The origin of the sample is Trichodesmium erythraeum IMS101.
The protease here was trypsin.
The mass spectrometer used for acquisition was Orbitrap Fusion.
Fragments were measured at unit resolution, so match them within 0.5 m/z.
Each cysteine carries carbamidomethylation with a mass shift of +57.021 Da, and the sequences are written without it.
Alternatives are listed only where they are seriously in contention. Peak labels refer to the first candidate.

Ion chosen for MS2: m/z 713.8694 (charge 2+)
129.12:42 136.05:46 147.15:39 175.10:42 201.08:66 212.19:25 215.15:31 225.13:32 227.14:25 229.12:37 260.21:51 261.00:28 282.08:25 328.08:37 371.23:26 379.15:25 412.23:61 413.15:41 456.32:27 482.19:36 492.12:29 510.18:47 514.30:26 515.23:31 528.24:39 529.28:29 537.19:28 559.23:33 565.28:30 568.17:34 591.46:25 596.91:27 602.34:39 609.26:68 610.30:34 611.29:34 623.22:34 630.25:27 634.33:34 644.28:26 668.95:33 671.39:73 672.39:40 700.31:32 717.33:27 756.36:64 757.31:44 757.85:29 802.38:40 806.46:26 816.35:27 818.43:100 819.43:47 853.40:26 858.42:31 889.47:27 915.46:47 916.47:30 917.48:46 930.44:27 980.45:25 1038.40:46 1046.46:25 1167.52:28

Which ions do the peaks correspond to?
mz,ion
147.15,y_1+
260.21,y_2+
671.39,y_6+
818.43,y_7+
917.48,y_8+
229.12,b_2+
510.18,b_5+
609.26,b_6+
756.36,b_7+
853.40,b_8+
1038.40,b_10+
1167.52,b_11+
129.12,y_1-H2O+
371.23,y_3-H2O+
492.12,b_5-H2O+
201.08,a_2+
482.19,a_5+
610.30,b_6+ M+1
672.39,y_6+ M+1
819.43,y_7+ M+1

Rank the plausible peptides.
DIGSHVFPNAELK
Estimated confidence: secure

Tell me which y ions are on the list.
y1, y2, y6, y7 and y8.

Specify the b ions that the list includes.
b2, b5, b6, b7, b8, b10 and b11.